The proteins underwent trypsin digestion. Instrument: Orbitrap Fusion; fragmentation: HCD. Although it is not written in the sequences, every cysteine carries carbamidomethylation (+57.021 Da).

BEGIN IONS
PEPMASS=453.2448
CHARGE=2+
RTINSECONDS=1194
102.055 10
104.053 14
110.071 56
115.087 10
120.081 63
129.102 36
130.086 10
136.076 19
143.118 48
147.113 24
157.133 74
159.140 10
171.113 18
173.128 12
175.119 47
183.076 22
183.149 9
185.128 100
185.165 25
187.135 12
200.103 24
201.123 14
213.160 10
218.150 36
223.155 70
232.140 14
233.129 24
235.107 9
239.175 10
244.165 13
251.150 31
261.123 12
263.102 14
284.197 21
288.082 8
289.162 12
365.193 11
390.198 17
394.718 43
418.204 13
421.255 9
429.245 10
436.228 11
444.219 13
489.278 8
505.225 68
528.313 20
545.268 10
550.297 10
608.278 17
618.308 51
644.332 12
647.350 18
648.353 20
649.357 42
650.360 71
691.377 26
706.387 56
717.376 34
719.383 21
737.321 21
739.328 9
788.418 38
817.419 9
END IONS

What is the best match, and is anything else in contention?
AQGVEFVR
Estimated probability: 0.99
Other contenders: none

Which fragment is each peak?
immonium E 102.055; immonium F 120.081; y1 175.119; b2-NH3 183.076; b2 200.103; y3 421.255; y4 550.297; y6 706.387; y7-NH3 817.419

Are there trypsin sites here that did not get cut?
No missed sites.